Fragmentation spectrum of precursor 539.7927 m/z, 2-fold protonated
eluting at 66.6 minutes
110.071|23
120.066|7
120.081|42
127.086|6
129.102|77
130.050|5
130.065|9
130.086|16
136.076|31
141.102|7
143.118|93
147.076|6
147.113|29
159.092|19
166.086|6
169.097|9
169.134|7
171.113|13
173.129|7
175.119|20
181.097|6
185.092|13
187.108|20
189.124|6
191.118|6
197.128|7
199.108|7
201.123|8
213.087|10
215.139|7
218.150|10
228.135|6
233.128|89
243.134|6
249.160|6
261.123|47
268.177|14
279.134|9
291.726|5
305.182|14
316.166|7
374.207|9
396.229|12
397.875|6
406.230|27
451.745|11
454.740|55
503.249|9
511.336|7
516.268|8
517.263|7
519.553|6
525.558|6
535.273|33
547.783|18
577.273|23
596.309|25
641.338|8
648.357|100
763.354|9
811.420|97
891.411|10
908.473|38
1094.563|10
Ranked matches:
* GIPYIETSAK (secure)
PTMs: none; Elemental formula: C49H79N11O16; Error: +0.2 ppm; Backbone bonds with an ion: 8 of 9; Source protein: small monomeric GTPase (HRAS, G3N1U2); Protein's organism: Bos taurus
Ion assignments: y1 (147.113), y2 (218.150), y3 (305.182), y4 (406.230), y5 (535.273), y6 (648.357), y7 (811.420), y8 (908.473), y8++ (454.740), b2 (171.113), y1-H2O (129.102), y1-NH3 (130.086), y2-NH3 (201.123), y5-H2O (517.263), y6-NH3++ (316.166), a2 (143.118), internal-IE-CO (215.139), internal-PY-CO (233.128), internal-IE (243.134), internal-PY (261.123), internal-IPY (374.207), internal-PYIE (503.249), imm Y (136.076)

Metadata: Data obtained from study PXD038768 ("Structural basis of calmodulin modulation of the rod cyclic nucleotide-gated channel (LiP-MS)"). The analysed material came from Bos taurus. Proteins were cut into peptides with trypsin. The peptide ions were fragmented by HCD; the mass spectrometer was Orbitrap Exploris 480.